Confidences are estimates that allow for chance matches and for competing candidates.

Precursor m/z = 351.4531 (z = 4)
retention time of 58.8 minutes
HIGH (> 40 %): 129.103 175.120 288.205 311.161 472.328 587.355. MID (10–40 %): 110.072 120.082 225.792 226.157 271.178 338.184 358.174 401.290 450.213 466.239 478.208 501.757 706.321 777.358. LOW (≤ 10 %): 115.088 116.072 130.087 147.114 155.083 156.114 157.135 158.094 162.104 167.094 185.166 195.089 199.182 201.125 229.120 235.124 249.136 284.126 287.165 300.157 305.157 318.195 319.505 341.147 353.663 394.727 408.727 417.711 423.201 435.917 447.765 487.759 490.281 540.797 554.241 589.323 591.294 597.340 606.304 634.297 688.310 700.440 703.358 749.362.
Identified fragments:
ion	m/z
y1 +R	175.120
y2 +L	288.205
y3 +L	401.290
y4 +A	472.328
y5 +D	587.355
y6 +L	700.440
y8 2+ +GH	447.765
y10 2+ +GE	540.797
y11 2+ +P	589.323
y12 3+ +K	435.917
b2 +PK	226.157
b7	703.358
b7 3+	235.124
b8 2+ +L	408.727
b9 2+ +D	466.239
b9 3+	311.161
b10 2+ +A	501.757
y1-NH3	158.094
y2-NH3	271.178
int(PG)	155.083
int(GH-CO)	167.094
int(GH)	195.089
int(LD-CO)	201.125
int(LD)	229.120
int(PGE)	284.126
int(LDA)	300.157
int(PGEG)	341.147
int(GHLD)	423.201
int(PGEGH)	478.208
int(PGEGHL)	591.294
Imm-H	110.072
Sequences that fit:
1. PKPGEGHLDALLR - 99%
Mods: none | Molecular formula: C62H103N19O18 | Explained intensity: 60% | From protein: Puromycin-sensitive aminopeptidase (NPEPPS, P55786) | Location: 694-706 | Stretches of unproven order: G4-E5, G6-H7

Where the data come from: Source species: Homo sapiens. Fragmentation type: HCD.